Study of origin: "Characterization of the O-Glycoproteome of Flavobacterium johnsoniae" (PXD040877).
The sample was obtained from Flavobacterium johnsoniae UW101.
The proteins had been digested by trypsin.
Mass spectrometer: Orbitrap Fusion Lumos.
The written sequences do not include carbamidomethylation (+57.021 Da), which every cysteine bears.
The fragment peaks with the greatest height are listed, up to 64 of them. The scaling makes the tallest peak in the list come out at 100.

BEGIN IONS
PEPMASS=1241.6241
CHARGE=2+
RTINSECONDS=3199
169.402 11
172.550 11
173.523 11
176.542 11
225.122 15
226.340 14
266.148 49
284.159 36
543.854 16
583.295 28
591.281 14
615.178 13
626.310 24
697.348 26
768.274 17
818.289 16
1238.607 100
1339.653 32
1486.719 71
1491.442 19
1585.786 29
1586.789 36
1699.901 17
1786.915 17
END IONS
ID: (ac)-LQLNDASLVFTPESSAALGFGFR (0.35)
Ion assignments:
y5: 583.30
y12: 1238.61
y13: 1339.65
y14: 1486.72
y15: 1585.79
b2: 284.16
b5: 626.31
b6: 697.35
b2-H2O: 266.15
y15 isotope: 1586.79